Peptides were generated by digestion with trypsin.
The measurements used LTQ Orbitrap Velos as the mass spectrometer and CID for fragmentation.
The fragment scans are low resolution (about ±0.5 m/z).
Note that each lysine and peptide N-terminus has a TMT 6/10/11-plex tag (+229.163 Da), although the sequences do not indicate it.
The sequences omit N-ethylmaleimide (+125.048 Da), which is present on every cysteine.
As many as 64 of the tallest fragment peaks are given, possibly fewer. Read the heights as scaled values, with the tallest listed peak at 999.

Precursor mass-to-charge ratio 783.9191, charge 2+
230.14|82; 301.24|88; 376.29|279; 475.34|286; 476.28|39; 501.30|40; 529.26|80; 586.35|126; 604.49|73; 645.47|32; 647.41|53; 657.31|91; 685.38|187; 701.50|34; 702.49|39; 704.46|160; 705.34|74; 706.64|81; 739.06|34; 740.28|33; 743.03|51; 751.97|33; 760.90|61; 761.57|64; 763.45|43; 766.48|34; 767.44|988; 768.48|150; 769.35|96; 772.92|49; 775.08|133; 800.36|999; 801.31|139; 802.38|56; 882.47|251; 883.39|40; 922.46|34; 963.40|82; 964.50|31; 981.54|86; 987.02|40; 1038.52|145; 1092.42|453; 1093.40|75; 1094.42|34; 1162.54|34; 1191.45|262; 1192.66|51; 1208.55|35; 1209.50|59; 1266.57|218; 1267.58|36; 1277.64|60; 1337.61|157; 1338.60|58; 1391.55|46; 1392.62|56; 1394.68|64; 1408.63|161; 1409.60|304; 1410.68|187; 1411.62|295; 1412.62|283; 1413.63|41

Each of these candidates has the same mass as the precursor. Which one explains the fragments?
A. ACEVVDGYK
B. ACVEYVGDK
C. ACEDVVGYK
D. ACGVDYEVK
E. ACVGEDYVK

Answer: D

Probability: 99%
Identified fragments: {"b1": 301.24, "y1": 376.29, "y2": 475.34, "y2+i": 476.28, "a2": 501.30, "b2": 529.26, "b3 or y3-H2O": 586.35, "y3": 604.49, "a4": 657.31, "b4": 685.38, "y4": 767.44, "y4+i": 768.48, "prec-H2O^2": 775.08, "b5": 800.36, "b5+i": 801.31, "y5": 882.47, "y5+i": 883.39, "b6": 963.40, "y6": 981.54, "y7": 1038.52, "b7": 1092.42, "b7+i": 1093.40, "b8": 1191.45, "y8": 1266.57, "y8+i": 1267.58}